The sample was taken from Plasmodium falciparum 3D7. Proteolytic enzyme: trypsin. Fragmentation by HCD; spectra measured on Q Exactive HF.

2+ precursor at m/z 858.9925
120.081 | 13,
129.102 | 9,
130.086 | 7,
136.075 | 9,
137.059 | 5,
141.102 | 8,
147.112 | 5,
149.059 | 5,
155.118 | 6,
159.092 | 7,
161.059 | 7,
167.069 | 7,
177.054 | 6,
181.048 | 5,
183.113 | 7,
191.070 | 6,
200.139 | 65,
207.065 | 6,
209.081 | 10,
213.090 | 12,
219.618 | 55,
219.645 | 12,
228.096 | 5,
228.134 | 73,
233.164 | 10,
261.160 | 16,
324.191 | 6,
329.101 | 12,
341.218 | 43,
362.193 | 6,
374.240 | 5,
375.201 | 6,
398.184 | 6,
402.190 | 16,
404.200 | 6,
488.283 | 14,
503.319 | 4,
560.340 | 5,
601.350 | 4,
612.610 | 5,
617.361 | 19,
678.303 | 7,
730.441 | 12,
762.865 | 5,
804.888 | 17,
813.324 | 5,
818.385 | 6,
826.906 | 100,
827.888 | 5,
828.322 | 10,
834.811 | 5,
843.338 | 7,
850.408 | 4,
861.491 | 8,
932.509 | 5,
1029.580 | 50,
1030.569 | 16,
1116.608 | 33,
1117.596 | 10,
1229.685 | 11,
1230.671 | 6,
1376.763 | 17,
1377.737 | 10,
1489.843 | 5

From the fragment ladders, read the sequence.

Given a precursor m/z of 858.9925 and a charge of 2+, the neutral mass equals 1715.970 Da.

Series: y; read from: C-terminus; start: water plus a proton (19.018):
y1 147.112: +128.094 = K
y(n) 503.319: +356.207 = an unread stretch
y(n) 560.340: +57.021 = G
y(n) 617.361: +57.021 = G
y(n) 730.441: +113.080 = L/I
y(n) 861.491: +131.050 = M
y(n) 932.509: +71.018 = A
y(n) 1029.580: +97.071 = P
y(n) 1116.608: +87.028 = S
y(n) 1229.685: +113.077 = L/I
y(n) 1376.763: +147.078 = F
y(n) 1489.843: +113.080 = L/I
From the last y ion up to MH+: 227.13 = a gap, perhaps A + R, or L/I + N, or Q + V

From the N-terminus, the b series, with one proton (1.007) as its origin:
b2 228.134: +227.127 = a gap, perhaps A + R, or L/I + N, or Q + V
b3 341.218: +113.084 = L/I
b4 488.283: +147.065 = F

Partial sequence: [227.127]LFLSPAMLGG[356.207]K. Each L may be isoleucine.

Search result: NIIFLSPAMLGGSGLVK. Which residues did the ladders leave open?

227.127 = NI (calculated 227.127)
356.207 = SGLV (calculated 356.206)
Its calculated mass is 1715.964 Da, and the precursor gives 1715.970.

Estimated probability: 0.99
Peak labels:
| m/z | ion |
|---|---|
| 228.134 | b(2) |
| 200.139 | a(2) |
| 1029.580 | y(11) |
| 341.218 | b(3) |
| 1116.608 | y(12) |
| 617.361 | y(7) |
| 1376.763 | y(14) |
| 261.160 | internal IF |
| 488.283 | b(4) |
| 120.081 | immonium F |
| 730.441 | y(8) |
| 1229.685 | y(13) |
| 233.164 | internal IF-CO |
| 129.102 | y(1)-H2O |
| 861.491 | y(9) |
| 130.086 | y(1)-NH3 |
| 324.191 | b(3)-NH3 |
| 560.340 | y(6) |
| 147.112 | y(1) |
| 932.509 | y(10) |
| 1489.843 | y(15) |
| 503.319 | y(5) |